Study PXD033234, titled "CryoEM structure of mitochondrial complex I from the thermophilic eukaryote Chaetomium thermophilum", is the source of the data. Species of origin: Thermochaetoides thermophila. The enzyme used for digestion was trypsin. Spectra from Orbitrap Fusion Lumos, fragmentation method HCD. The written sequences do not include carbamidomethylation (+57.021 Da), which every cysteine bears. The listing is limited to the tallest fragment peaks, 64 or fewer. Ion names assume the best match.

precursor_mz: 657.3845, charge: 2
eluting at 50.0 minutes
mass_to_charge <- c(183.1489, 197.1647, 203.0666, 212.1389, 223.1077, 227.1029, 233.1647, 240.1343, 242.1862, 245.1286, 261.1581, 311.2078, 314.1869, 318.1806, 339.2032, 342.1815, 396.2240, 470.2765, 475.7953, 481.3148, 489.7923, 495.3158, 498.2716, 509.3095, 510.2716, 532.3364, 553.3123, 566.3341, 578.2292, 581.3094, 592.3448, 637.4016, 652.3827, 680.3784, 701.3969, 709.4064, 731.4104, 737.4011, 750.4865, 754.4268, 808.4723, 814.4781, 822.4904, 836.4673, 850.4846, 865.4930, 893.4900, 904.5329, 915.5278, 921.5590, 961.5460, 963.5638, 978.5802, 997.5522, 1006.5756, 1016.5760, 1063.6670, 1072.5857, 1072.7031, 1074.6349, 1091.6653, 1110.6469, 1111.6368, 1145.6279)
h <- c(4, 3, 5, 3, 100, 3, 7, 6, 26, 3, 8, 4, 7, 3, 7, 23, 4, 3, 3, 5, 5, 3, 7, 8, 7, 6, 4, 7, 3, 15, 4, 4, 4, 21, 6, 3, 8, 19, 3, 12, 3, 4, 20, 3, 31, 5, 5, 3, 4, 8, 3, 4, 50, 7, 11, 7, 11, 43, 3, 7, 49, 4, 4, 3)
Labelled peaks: 223.1077 (y2+ +FG), 731.4104 (y8+), 1072.5857 (y11+ +PPF), 242.1862 (b2+ +LK), 822.4904 (b8+), 921.5590 (b9+ +V), 978.5802 (b10+ +G), 489.7923 (b10++), 1091.6653 (b11+ +L), 318.1806 (y3-H2O+), 566.3341 (b5-NH3+), 904.5329 (b9-NH3+), 961.5460 (b10-NH3+), 1074.6349 (b11-NH3+), 1063.6670 (a11+), 233.1647 (int LF-CO), 240.1343 (int PAA), 245.1286 (int PF), 261.1581 (int LF), 339.2032 (int PAAV), 342.1815 (int PPF), 396.2240 (int PAAVG), 470.2765 (int KPPF), 509.3095 (int PAAVGL), 510.2716 (int PPFPA), 581.3094 (int PPFPAA)
Sequence: LKPPFPAAVGLFG [99%]
Molecular formula: C66H100N14O14
Theoretical neutral mass: 1312.7543 Da
Share of listed intensity explained: 65%
Protein: NADH dehydrogenase [ubiquinone] flavoprotein 1, mitochondrial (CTHT_0040970, G0SA46)
Observed mass: 1312.754 Da
Termini: one end was not made by the enzyme